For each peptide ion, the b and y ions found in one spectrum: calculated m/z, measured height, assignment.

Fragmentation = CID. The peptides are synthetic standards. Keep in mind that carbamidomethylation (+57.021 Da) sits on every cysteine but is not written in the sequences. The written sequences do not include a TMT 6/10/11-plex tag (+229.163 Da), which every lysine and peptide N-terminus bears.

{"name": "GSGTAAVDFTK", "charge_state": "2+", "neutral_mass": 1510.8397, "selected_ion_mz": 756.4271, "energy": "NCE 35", "peak_list": [[287.192,20,"b1"],[374.224,40,"b2"],[376.276,130,"y1"],[431.245,40,"b3"],[477.323,90,"y2"],[532.293,120,"b4"],[603.330,170,"b5"],[624.392,959,"y3"],[674.367,280,"b6"],[739.419,210,"y4"],[773.435,160,"b7"],[838.487,160,"y5"],[888.462,999,"b8"],[909.524,170,"y6"],[980.561,130,"y7"],[1035.531,80,"b9"],[1081.609,30,"y8"],[1136.578,80,"b10"],[1138.631,60,"y9"],[1225.663,50,"y10"]]}

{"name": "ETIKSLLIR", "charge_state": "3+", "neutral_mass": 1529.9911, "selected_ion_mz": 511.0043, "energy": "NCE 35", "peak_list": [[175.119,180,"y1"],[288.203,10,"y2"],[359.213,70,"b1"],[401.287,20,"y3"],[460.260,40,"b2"],[465.805,160,"b4++"],[479.834,40,"y6++"],[536.376,70,"y7++"],[565.863,689,"b6++"],[573.345,20,"b3"],[586.900,210,"y8++"],[601.403,40,"y5"],[622.405,999,"b7++"],[678.947,739,"b8++"]]}

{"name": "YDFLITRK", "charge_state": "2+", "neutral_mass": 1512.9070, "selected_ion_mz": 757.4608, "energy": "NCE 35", "peak_list": [[373.758,10,"y4++"],[376.276,270,"y1"],[393.234,110,"b1"],[430.300,10,"y5++"],[503.834,999,"y6++"],[508.260,699,"b2"],[532.377,30,"y2"],[561.348,80,"y7++"],[569.827,70,"b7++"],[633.424,90,"y3"],[655.329,120,"b3"],[746.509,60,"y4"],[768.413,140,"b4"],[859.593,110,"y5"],[881.497,130,"b5"],[982.545,50,"b6"],[1006.661,619,"y6"],[1121.688,180,"y7"],[1138.646,180,"b7"]]}